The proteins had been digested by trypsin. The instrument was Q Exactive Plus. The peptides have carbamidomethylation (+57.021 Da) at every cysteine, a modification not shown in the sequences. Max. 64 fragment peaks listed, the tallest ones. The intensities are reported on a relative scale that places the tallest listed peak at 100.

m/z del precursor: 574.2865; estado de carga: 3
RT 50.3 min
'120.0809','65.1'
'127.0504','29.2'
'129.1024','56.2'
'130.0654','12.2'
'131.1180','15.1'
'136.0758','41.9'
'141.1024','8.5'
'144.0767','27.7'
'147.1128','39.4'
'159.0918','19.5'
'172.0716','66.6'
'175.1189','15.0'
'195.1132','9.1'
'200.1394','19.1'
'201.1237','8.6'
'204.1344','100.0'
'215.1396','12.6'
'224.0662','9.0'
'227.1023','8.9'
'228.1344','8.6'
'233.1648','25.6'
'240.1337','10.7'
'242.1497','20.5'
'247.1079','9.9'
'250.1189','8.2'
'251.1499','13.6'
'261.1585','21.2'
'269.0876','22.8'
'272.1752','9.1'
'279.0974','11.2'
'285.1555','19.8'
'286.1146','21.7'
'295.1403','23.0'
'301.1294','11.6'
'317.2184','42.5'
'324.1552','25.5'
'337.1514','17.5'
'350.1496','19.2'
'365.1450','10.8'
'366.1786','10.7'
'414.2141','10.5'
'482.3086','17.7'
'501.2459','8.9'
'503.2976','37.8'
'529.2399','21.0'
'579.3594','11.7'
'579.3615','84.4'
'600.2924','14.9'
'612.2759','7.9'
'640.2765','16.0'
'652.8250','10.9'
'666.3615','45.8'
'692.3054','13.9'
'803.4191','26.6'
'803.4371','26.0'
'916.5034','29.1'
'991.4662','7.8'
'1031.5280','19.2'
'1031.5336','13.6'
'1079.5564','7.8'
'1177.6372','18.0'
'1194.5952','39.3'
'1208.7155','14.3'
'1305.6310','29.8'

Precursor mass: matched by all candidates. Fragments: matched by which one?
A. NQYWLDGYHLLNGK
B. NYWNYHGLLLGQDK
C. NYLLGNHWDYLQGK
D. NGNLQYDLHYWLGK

Candidate D. Match counts for b and y ions: 2 for A, 1 for B, 2 for C and 11 for D.

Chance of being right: 0.99
Fragment matches: 147.1128 (y(1)), 204.1344 (y(2)), 317.2184 (y(3)), 503.2976 (y(4)), 666.3615 (y(5)), 803.4191 (y(6)), 916.5034 (y(7)), 1031.5336 (y(8)), 1194.5952 (y(9)), 172.0716 (b(2)), 286.1146 (b(3)), 129.1024 (y(1)-H2O), 1305.6310 (y(10)-NH3), 652.8250 (y(10)-H2O++), 269.0876 (b(3)-NH3), 144.0767 (a(2)), 200.1394 (internal NL-CO), 228.1344 (internal NL), 242.1497 (internal LQ), 251.1499 (internal LH), 279.0974 (internal YD), 285.1555 (internal GNL), 301.1294 (internal HY), 350.1496 (internal YW), 366.1786 (internal DLH), 414.2141 (internal LHY), 529.2399 (internal YDLH), 600.2924 (internal LHYW), 136.0758 (Y immonium), 159.0918 (W immonium)